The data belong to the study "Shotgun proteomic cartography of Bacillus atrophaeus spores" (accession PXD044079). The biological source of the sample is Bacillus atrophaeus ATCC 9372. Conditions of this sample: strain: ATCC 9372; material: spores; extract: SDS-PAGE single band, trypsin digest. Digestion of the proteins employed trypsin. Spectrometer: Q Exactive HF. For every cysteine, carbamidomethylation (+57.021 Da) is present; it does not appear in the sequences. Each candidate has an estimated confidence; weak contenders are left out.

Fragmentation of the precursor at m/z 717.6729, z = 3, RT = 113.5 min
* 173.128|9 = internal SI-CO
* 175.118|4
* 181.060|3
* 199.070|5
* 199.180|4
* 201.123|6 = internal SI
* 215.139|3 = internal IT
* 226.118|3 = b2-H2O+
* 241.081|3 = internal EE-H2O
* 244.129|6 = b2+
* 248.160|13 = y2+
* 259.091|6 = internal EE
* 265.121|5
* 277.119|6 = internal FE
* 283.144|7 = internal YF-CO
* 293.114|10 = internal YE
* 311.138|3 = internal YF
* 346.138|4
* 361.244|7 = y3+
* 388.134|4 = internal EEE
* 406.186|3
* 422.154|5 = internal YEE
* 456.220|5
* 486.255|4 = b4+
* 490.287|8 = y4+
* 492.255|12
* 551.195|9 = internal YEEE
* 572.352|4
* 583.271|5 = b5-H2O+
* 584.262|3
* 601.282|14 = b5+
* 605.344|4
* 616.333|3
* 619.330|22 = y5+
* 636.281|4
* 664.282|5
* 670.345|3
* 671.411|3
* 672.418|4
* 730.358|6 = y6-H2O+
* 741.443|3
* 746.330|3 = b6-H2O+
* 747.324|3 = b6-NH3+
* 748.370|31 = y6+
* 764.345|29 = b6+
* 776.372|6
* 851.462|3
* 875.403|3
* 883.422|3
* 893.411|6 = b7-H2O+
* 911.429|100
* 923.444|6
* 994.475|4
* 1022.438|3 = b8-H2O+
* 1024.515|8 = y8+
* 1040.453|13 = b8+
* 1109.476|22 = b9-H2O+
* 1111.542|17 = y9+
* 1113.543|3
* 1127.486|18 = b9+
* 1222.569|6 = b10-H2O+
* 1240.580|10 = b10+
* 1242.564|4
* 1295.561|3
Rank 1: KDELDYFESIYEEEITK 99%
PTMs: none | Chemical formula: C97H143N19O36 | Calculated mass: 2149.9943 Da | Bonds covered: 12 of 16 | Protein match: PhoH-like protein (BATR1942_10980, A0ABN3ZC73) | Location: 90-106 | Organism: Bacillus atrophaeus | Observed mass: 2149.997 Da